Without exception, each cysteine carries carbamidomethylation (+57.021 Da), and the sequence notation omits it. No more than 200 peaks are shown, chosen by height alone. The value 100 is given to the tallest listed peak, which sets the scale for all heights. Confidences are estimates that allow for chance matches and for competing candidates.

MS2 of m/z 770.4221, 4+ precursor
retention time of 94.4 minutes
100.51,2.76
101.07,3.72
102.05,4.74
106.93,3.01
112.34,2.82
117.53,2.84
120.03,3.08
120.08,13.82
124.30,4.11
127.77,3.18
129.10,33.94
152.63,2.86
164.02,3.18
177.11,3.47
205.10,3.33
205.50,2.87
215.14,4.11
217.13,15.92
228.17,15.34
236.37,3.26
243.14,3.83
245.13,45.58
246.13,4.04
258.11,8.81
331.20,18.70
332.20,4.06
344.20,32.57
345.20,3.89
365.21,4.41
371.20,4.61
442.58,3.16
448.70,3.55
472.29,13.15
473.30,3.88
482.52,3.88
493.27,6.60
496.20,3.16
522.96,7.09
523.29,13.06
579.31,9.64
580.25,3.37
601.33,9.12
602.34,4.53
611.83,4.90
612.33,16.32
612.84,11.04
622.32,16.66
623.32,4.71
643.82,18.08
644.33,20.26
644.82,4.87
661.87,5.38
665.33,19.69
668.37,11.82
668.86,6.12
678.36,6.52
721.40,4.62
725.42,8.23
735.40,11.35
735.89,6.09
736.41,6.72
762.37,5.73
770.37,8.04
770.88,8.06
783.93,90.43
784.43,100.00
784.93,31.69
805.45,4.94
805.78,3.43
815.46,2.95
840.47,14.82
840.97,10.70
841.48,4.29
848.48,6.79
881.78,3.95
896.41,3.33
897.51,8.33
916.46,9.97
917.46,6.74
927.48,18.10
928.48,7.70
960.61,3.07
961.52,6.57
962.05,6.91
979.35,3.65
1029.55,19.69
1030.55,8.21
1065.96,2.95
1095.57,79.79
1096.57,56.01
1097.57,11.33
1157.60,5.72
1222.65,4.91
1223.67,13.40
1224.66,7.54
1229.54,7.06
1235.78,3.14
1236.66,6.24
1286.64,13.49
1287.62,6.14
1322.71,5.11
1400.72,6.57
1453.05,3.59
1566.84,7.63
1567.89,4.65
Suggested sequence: LKEFM[Oxidation]PPGLQELIPFVKPAPIEQEPSK
Match probability: 99%
Mods: oxidation on M5 | Molecular formula: C144H228N32O40S | Matched intensity: 81% | Bond coverage: 14 of 26 | Protein match: Serine--tRNA ligase, cytoplasmic (SARS1, P49591) | Residues: 456-482 | Precursor neutral mass: 3077.659 Da | Residues whose order the peaks leave open: L1-M5, P7-G8, P18-A19, P20-E24, P25-K27
Fragment annotation:
imm(Q)	101.07
imm(E)	102.05
imm(F)	120.08
y1-H2O	129.10
b3-H2O^2	177.11
internal-EL-CO	215.14
internal-PF-CO	217.13
internal-VK	228.17
internal-EL	243.14
internal-PF	245.13
internal-PF iso1	246.13
internal-QE	258.11
y3	331.20
y3 iso1	332.20
internal-PFV	344.20
internal-PFV iso1	345.20
internal-PPGL	365.21
internal-PFVK	472.29
internal-PFVK iso1	473.30
internal-PPGLQ	493.27
y14^3	522.96
y14^3 iso1	523.29
b10^2	579.31
b5-CH4SO	601.33
b5-CH4SO iso1	602.34
y11^2	612.33
y11^2 iso1	612.84
internal-PPGLQE	622.32
internal-PPGLQE iso1	623.32
b11^2	643.82
b11^2 iso1	644.33
b11^2 iso2	644.82
y12^2	661.87
b5	665.33
y13^2	735.40
b6	762.37
y14^2	783.93
y14^2 iso1	784.43
y14^2 iso2	784.93
y22^3	805.45
y15^2	840.47
y15^2 iso1	840.97
b8	916.46
b8 iso1	917.46
y8	927.48
y8 iso1	928.48
y17^2	961.52
b9	1029.55
b9 iso1	1030.55
y10	1095.57
y10 iso1	1096.57
y10 iso2	1097.57
b10	1157.60
b11-CH4SO	1222.65
y11	1223.67
y11 iso1	1224.66
b11	1286.64
y12	1322.71
y14	1566.84

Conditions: The biological source of the sample is Homo sapiens. Peptides were produced with trypsin as the protease. Fragmentation type: HCD.